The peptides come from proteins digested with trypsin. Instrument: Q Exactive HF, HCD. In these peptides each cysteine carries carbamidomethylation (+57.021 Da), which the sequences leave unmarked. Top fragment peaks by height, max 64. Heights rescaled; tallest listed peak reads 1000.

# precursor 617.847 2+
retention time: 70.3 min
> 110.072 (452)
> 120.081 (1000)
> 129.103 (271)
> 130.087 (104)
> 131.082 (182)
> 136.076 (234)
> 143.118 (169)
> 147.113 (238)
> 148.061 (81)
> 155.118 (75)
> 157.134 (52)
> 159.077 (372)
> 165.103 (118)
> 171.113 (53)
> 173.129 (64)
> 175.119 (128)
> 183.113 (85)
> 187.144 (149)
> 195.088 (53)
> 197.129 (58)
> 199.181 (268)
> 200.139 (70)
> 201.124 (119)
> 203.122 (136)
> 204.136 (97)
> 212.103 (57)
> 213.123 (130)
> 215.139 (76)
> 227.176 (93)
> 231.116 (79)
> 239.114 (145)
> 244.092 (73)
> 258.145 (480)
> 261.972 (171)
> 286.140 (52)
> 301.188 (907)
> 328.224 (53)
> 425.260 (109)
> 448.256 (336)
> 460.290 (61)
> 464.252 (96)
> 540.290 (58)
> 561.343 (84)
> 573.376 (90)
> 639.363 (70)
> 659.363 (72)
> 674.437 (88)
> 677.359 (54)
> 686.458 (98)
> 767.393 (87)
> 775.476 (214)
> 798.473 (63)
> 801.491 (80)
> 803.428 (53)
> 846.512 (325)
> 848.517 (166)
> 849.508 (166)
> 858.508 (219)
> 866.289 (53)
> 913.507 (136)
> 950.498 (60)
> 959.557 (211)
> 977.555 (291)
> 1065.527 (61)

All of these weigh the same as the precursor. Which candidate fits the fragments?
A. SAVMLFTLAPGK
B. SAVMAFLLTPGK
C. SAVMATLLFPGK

Final answer: C, SAVMATLLFPGK.

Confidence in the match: near certain, 99%
Ion assignments: Imm-F 120.081; y1-H2O 129.103; y1-NH3 130.087; a2 131.082; internal AV-CO 143.118; y1 147.113; b2 159.077; internal AV 171.113; internal TL-CO 187.144; internal TL-H2O 197.129; internal LL-CO 199.181; internal VM-CO 203.122; y2 204.136; internal TL 215.139; internal LL 227.176; internal VM 231.116; b3 258.145; y3 301.188; internal TLL 328.224; y4 448.256; y5 561.343; y7 775.476; y8 846.512; y9 977.555